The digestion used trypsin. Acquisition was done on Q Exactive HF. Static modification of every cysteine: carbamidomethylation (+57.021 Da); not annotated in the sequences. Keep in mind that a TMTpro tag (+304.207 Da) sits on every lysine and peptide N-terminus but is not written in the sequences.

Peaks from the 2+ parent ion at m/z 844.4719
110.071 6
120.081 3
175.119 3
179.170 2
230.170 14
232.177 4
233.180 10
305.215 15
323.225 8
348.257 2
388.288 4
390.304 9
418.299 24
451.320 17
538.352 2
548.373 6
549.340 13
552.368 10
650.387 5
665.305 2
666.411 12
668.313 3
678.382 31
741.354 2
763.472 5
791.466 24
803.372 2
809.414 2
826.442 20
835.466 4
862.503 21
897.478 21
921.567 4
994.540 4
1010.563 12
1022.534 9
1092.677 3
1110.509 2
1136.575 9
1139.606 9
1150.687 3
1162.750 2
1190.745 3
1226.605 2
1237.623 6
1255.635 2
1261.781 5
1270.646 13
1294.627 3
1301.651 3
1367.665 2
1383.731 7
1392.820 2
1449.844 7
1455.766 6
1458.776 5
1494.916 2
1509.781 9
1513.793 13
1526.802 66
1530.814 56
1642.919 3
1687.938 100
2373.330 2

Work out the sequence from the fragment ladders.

The precursor has m/z 844.4719 and charge 2+, which gives a neutral mass of 1686.929 Da.

y ions read from the C-terminal end; the starting point is water plus a proton (19.018):
y1 451.320: +432.302 = K(+304.21)
y2 552.368: +101.048 = T
y3 666.411: +114.043 = N
y4 826.442: +160.031 = C(+57.02)
y5 897.478: +71.036 = A
y6 1010.563: +113.085 = L/I
y7 1139.606: +129.043 = E
y8 1270.646: +131.040 = M
Mass difference, last y ion to MH+: 417.29 = L/I with the terminal +304.21

b series from the N-terminal end, starting value H+ (1.007):
b1 418.299: +417.292 = L/I with the terminal +304.21
b2 549.340: +131.041 = M
b3 678.382: +129.042 = E
b4 791.466: +113.084 = L/I
b5 862.503: +71.037 = A
b6 1022.534: +160.031 = C(+57.02)
b7 1136.575: +114.041 = N
b8 1237.623: +101.048 = T
Mass difference, last b ion to MH+ minus H2O: 432.30 = K(+304.21)

Assigned peptide LMELACNTK, theoretical mass 1686.929 Da. Note that the steps do not separate L from I.

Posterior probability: 99%
Matched peaks: 305.22 (intact tag) | 390.30 (a1) | 418.30 (b1) | 451.32 (y1) | 549.34 (b2) | 552.37 (y2) | 650.39 (a3) | 666.41 (y3) | 678.38 (b3) | 763.47 (a4) | 791.47 (b4) | 809.41 (y4-NH3) | 826.44 (y4) | 835.47 (prec-H2O^2) | 862.50 (b5) | 897.48 (y5) | 994.54 (a6) | 1010.56 (y6) | 1022.53 (b6) | 1136.58 (b7) | 1139.61 (y7) | 1237.62 (b8) | 1270.65 (y8) | 1687.94 (prec)